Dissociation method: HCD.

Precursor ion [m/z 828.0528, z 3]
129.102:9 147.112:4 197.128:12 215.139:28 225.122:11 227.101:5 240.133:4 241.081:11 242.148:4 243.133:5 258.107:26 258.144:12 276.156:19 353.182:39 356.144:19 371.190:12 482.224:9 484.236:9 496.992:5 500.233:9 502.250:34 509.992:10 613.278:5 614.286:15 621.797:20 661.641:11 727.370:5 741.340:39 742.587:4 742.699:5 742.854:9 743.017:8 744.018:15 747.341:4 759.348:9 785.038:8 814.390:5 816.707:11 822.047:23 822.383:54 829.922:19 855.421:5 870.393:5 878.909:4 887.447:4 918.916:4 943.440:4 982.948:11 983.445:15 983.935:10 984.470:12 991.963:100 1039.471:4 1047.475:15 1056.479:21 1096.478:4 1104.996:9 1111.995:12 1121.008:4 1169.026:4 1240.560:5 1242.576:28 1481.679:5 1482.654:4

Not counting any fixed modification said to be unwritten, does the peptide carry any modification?
No, none to report.

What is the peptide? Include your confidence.
1. ELQEPEEKQEPEEKQEPEEK	99%

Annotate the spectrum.
y(1)-H2O 129.10; y(1) 147.11; a(2) 215.14; b(2)-H2O 225.12; internal EP 227.10; internal LQ 242.15; b(2) 243.13; internal QE 258.11; y(2)-H2O 258.14; y(2) 276.16; b(3)-H2O 353.18; internal EPE 356.14; b(3) 371.19; b(4)-H2O 482.22; y(4)-H2O 484.24; b(4) 500.23; y(4) 502.25; y(5)-H2O 613.28; y(10)++ 621.80; y(6)-H2O 741.34; y(18)+++ 747.34; y(6) 759.35; y(19)+++ 785.04; y(13)++ 814.39; precursor-H2O+++ 822.05; precursor-NH3+++ 822.38; y(14)-NH3++ 870.39; y(14)++ 878.91; y(7) 887.45; y(15)++ 943.44; y(16)-H2O++ 982.95; y(16)-NH3++ 983.45; y(16)++ 991.96; b(17)++ 1039.47; y(17)-H2O++ 1047.48; y(17)++ 1056.48; y(18)-NH3++ 1112.00; b(10) 1240.56; y(10) 1242.58; y(12)-H2O 1481.68; y(12)-NH3 1482.65